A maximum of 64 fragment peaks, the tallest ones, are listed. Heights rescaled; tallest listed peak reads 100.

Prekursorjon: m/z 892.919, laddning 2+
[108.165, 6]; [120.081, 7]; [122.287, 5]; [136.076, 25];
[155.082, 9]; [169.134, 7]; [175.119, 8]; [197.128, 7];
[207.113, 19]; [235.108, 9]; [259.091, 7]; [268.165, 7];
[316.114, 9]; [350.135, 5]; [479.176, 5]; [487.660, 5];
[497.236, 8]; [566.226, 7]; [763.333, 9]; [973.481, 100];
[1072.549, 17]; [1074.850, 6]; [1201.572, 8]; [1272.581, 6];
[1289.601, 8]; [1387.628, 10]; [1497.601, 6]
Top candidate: SFYGEEVPIGELC[+57.0215]ER (prob. 90%)
Modified residues: carbamidomethylation on C13
Elemental formula: C78H117N19O27S
Explained intensity: 82%
Cleavages seen: 7 of 14
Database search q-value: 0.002
Peak annotations: 973.48 = y(8); 136.08 = immonium Y; 207.11 = a(2); 1072.55 = y(9); 1387.63 = y(12); 763.33 = y(6); 235.11 = b(2); 316.11 = int GEE; 175.12 = y(1); 1201.57 = y(10); 259.09 = int EE; 120.08 = immonium F; 197.13 = int VP; 566.23 = b(5)-H2O; 268.17 = int PIG; 169.13 = int VP-CO; 479.18 = int YGEE; 350.14 = int YGE

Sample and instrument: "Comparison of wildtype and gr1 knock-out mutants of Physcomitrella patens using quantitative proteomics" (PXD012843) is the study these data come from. Sample species: Physcomitrium patens. Recorded for this sample: material: protonema; treatment: high light; time: 1 h; mixed genotypes: wild type background (plastid roGFP2 sensor line) and gr1 knockout. Proteins were digested with trypsin. The instrument in this experiment was Q Exactive; ions were fragmented by HCD.